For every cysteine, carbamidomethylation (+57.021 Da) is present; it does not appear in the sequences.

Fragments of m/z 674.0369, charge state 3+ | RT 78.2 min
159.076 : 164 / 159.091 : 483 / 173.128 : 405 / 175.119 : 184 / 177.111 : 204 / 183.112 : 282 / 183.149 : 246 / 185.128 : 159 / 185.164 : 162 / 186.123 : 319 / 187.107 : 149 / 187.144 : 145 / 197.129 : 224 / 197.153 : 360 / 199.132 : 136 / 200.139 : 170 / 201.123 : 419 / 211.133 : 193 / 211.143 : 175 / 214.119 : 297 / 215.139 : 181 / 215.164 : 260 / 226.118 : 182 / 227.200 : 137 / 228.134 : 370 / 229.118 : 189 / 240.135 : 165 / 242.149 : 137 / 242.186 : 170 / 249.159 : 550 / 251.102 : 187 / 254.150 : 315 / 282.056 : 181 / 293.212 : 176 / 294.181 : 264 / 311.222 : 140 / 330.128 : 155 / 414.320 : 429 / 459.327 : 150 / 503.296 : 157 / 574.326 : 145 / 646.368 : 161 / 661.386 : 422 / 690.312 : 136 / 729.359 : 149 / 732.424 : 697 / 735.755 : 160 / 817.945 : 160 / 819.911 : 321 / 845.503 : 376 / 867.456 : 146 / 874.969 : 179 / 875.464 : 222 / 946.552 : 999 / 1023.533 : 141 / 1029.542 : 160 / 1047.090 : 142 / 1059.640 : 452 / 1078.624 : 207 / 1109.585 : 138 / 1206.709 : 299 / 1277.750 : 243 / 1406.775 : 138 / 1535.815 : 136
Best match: ASINVEEAFLTLASDIKAK, probability 0.99
Chemical formula: C90H150N22O30; Mass error: +0.0 ppm; Intensity explained: 36%; Bonds covered: 13 of 18; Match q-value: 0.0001; Measured neutral mass: 2019.089 Da
What each peak is:
159.076 : 164 "b2" / 159.091 : 483 "?" / 173.128 : 405 "?" / 175.119 : 184 "?" / 177.111 : 204 "?" / 183.112 : 282 "?" / 183.149 : 246 "?" / 185.128 : 159 "?" / 185.164 : 162 "?" / 186.123 : 319 "?" / 187.107 : 149 "?" / 187.144 : 145 "?" / 197.129 : 224 "?" / 197.153 : 360 "?" / 199.132 : 136 "?" / 200.139 : 170 "y2-H2O" / 201.123 : 419 "y2-NH3" / 211.133 : 193 "?" / 211.143 : 175 "?" / 214.119 : 297 "?" / 215.139 : 181 "?" / 215.164 : 260 "?" / 226.118 : 182 "?" / 227.200 : 137 "?" / 228.134 : 370 "?" / 229.118 : 189 "?" / 240.135 : 165 "?" / 242.149 : 137 "?" / 242.186 : 170 "?" / 249.159 : 550 "?" / 251.102 : 187 "?" / 254.150 : 315 "b3-H2O" / 282.056 : 181 "?" / 293.212 : 176 "?" / 294.181 : 264 "?" / 311.222 : 140 "?" / 330.128 : 155 "internal EEA" / 414.320 : 429 "?" / 459.327 : 150 "y4" / 503.296 : 157 "?" / 574.326 : 145 "?" / 646.368 : 161 "?" / 661.386 : 422 "y6" / 690.312 : 136 "?" / 729.359 : 149 "?" / 732.424 : 697 "y7" / 735.755 : 160 "?" / 817.945 : 160 "y15(2+)" / 819.911 : 321 "?" / 845.503 : 376 "y8" / 867.456 : 146 "?" / 874.969 : 179 "y16(2+)" / 875.464 : 222 "y16(2+) iso1" / 946.552 : 999 "y9" / 1023.533 : 141 "?" / 1029.542 : 160 "?" / 1047.090 : 142 "?" / 1059.640 : 452 "y10" / 1078.624 : 207 "?" / 1109.585 : 138 "?" / 1206.709 : 299 "y11" / 1277.750 : 243 "y12" / 1406.775 : 138 "y13" / 1535.815 : 136 "y14"

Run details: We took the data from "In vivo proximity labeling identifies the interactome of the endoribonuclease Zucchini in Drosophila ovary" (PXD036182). Source organism: Drosophila melanogaster. The sample: material: ovary; genotype: transgenic Zucchini-TurboID; treatment: bait: Zucchini-TurboID; extract: streptavidin-enriched biotinylated peptides. Protein digestion was performed with trypsin. Acquired on Orbitrap Eclipse with HCD.